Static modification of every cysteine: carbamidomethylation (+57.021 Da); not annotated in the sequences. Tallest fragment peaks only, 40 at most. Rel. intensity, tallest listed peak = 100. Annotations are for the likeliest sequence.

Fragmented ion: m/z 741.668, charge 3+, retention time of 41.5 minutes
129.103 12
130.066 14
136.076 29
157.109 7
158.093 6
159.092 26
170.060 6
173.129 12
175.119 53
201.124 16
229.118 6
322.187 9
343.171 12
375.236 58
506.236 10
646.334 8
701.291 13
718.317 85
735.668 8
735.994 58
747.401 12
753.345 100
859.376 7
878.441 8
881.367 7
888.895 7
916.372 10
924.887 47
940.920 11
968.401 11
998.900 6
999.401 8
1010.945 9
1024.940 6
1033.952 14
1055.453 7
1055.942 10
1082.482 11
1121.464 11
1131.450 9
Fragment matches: no assignments
Hits: not identified
Measured neutral mass: 2221.982 Da

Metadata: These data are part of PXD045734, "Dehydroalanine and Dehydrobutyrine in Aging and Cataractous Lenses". organism=Homo sapiens. Sample conditions: material: lens fiber cells; extract: urea-insoluble fraction. Peptides were produced with trypsin as the protease. MS/MS on Q Exactive, fragmentation by HCD.